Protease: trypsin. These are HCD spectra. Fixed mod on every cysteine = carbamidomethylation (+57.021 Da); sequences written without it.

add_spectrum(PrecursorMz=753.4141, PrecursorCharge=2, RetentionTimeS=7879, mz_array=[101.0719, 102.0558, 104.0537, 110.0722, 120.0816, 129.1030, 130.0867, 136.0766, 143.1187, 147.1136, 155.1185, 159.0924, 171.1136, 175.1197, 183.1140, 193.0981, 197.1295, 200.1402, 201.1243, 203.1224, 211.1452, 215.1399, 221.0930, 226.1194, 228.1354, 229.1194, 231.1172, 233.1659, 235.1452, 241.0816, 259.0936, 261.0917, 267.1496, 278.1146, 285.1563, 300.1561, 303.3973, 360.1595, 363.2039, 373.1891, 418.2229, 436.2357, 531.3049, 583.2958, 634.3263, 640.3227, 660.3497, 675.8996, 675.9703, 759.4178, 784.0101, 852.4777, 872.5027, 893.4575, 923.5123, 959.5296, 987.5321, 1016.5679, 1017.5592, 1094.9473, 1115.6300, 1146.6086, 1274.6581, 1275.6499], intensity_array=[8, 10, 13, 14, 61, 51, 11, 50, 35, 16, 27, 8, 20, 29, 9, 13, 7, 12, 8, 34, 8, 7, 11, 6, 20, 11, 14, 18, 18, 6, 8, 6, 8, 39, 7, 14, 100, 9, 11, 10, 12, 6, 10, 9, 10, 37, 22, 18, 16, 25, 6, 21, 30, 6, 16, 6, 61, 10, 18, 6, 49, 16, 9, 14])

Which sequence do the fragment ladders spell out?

Precursor (2+) at m/z 753.4141: neutral mass 1504.814 Da.

The y series goes from the C-terminus, and its starting value is water plus a proton (19.018):
y1 175.1197: +156.1019 = R
y3 418.2229: +243.1032 = possibly D + K, or D + Q, or E + N, or G + W
y4 531.3049: +113.0820 = L/I
y5 660.3497: +129.0448 = E
y6 759.4178: +99.0681 = V
y7 872.5027: +113.0849 = L/I
y8 987.5321: +115.0294 = D
y9 1115.6300: +128.0979 = K
MH+ - last y ion: 390.19 = residues left unassigned

The b series is read from the N-terminus and starts from a proton (1.007):
b2 221.0930: +220.0857 = possibly G + Y
b3 278.1146: +57.0216 = G
b ion 634.3263: +356.2117 = residues left unassigned

Given the precursor mass, the b ion at 278.1146 and the y ion at 1115.6300 break bonds that are 113.08 apart: L/I

Sequence with mass gaps: {220.0857}GLKDLVEL{243.1032}R. Each L may be isoleucine.

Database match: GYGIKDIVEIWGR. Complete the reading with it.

Gap 220.0857 -> GY (220.085)
Gap 243.1032 -> WG (243.101)
The peptide's calculated mass is 1504.804 Da.

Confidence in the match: 0.99
What each peak is: 175.1197 y1; 418.2229 y3; 531.3049 y4; 660.3497 y5; 759.4178 y6; 872.5027 y7; 987.5321 y8; 1115.6300 y9; 221.0930 b2; 278.1146 b3; 634.3263 b6; 373.1891 b4-H2O; 193.0981 a2; 102.0558 immonium E; 136.0766 immonium Y; 159.0924 immonium W